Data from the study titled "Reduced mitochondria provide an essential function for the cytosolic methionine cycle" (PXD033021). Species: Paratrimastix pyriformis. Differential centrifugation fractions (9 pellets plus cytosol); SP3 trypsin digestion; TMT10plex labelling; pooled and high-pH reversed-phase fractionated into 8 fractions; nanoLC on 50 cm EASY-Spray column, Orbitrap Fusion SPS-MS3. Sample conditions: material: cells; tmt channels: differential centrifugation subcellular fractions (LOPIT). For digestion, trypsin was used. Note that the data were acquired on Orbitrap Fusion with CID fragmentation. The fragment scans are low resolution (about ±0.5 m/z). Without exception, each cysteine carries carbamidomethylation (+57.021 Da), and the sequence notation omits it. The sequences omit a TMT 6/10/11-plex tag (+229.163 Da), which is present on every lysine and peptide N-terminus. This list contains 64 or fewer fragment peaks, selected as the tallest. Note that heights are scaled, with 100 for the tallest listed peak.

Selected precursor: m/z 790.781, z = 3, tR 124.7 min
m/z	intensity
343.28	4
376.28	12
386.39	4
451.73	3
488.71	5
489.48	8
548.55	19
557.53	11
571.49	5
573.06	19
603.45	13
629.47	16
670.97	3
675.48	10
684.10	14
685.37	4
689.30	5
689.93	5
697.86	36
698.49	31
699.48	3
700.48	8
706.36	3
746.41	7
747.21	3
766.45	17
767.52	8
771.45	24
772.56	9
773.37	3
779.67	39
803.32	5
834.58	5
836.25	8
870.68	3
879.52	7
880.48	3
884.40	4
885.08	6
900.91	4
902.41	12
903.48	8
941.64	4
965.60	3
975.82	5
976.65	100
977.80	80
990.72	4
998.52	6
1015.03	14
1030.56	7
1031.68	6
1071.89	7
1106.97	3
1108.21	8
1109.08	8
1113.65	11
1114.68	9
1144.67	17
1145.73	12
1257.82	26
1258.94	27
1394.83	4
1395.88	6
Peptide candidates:
* IVEEAMQNIHPIYNIK	high
Formula: C102[13C]8H178N24[15N]2O29S | Monoisotopic mass: 2369.3183 Da | Backbone bonds with an ion: 14 of 15 | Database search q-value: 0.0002 | Source protein: KRR1 small subunit processome component (PAPYR_3684, A0ABQ8UPA3) | Taxon: Paratrimastix pyriformis | Residues whose order the peaks leave open: V2-E3
Peak identities:
343.28	4	b1
376.28	12	y1
386.39	4	?
451.73	3	?
488.71	5	?
489.48	8	y2
548.55	19	?
557.53	11	y7^2
571.49	5	b3
573.06	19	b8^2
603.45	13	y3
629.47	16	b9^2
670.97	3	y9^2
675.48	10	?
684.10	14	?
685.37	4	?
689.30	5	?
689.93	5	?
697.86	36	b10^2
698.49	31	?
699.48	3	?
700.48	8	b4
706.36	3	?
746.41	7	b11^2
747.21	3	?
766.45	17	y4
767.52	8	y4+i
771.45	24	b5
772.56	9	b5+i
773.37	3	?
779.67	39	?
803.32	5	?
834.58	5	?
836.25	8	?
870.68	3	?
879.52	7	y5
880.48	3	y5+i
884.40	4	?
885.08	6	?
900.91	4	?
902.41	12	b6
903.48	8	b6+i
941.64	4	b14^2
965.60	3	?
975.82	5	?
976.65	100	y6
977.80	80	?
990.72	4	?
998.52	6	?
1015.03	14	y15^2
1030.56	7	b7
1031.68	6	?
1071.89	7	?
1106.97	3	?
1108.21	8	?
1109.08	8	?
1113.65	11	y7
1114.68	9	y7+i
1144.67	17	b8
1145.73	12	b8+i
1257.82	26	b9
1258.94	27	?
1394.83	4	b10
1395.88	6	?